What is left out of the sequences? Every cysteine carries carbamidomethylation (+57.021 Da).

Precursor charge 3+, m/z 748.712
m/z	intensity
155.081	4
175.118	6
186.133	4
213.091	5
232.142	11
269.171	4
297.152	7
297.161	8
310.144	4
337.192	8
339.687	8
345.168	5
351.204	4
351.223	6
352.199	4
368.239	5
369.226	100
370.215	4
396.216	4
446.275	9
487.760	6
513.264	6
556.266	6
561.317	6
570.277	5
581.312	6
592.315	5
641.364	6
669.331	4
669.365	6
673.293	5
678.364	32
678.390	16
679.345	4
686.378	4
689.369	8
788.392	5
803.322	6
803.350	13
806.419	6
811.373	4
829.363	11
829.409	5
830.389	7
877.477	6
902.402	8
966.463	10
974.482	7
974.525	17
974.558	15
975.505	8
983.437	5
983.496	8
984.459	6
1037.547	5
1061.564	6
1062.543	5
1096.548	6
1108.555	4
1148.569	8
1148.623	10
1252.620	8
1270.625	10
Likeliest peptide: VGPAACLCPGLSSPAQPPDPPR (almost certain, 99%)
Elemental formula: C96H154N28O30S2
Explained intensity: 40%
Cleavages seen: 11 of 21
Protein match: LRRN4 C-terminal-like protein (LRRN4CL, Q8ND94)
Protein positions: 66-87
Protein's organism: Homo sapiens
Neutral mass: 2243.114 Da
Order not shown by the fragments: V1-A5, C6-L7, P9-G10, P14-A15, P18-D19
Labelled peaks: {"175.118": "y1 +R", "369.226": "y3 +PP", "581.312": "y5 +PD", "678.364": "y6 +P", "339.687": "y6^2+", "806.419": "y7 +Q", "487.760": "y9^2+ +PA", "1148.569": "y11 +SS", "788.392": "y15^2+", "396.216": "b5", "669.331": "b7 +CL", "829.363": "b8 +C", "983.437": "b10 +PG", "1096.548": "b11 +L", "352.199": "y3-17", "811.373": "b8-18", "310.144": "int PPD"}

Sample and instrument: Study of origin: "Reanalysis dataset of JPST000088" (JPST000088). Organism(s): Homo sapiens. Proteins were proteolysed with trypsin. Acquisition instrument: TripleTOF 5600.